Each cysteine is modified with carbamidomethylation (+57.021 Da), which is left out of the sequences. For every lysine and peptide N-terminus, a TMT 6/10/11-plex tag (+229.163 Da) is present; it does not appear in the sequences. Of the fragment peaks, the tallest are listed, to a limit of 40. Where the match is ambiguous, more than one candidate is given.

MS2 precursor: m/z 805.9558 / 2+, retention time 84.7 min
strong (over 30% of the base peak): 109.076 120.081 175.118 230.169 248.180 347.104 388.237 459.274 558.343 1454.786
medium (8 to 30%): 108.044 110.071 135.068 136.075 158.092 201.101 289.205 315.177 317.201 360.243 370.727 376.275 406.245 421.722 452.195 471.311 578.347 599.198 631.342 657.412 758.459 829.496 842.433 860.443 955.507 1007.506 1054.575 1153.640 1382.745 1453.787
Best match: SAAVVTAISLYMR
Certainty: very high
Other candidates: none
Formula: C69[13C]4H124N17[15N]O20S | Calculated mass: 1609.9065 Da | Intensity explained: 43% | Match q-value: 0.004 | Protein: Rho guanine nucleotide exchange factor 1 (Arhgef1, Q61210) | Position in protein: 213-225 | Protein's organism: Mus musculus
Peak identities: [(136.075, "Y immonium"), (158.092, "y1-NH3+"), (175.118, "y1+"), (230.169, "cleaved tag"), (289.205, "a1+"), (317.201, "b1+"), (360.243, "a2+"), (388.237, "b2+"), (452.195, "y3-NH3+"), (459.274, "b3+"), (558.343, "b4+"), (657.412, "b5+"), (758.459, "b6+"), (829.496, "b7+")]

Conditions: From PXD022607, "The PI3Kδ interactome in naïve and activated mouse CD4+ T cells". The sample was sourced from Mus musculus. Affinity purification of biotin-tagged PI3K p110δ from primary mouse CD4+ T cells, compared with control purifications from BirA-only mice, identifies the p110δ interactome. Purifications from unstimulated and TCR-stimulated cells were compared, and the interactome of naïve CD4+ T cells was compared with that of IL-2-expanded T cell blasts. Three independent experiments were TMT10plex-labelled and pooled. Recorded for this sample: material: CD4+ T cell blasts; extract: streptavidin affinity purification; mixed: p110δ-AviTag vs control pull-down, unstimulated vs TCR-stimulated. Proteolysis: trypsin. Acquired on Q Exactive Plus with HCD.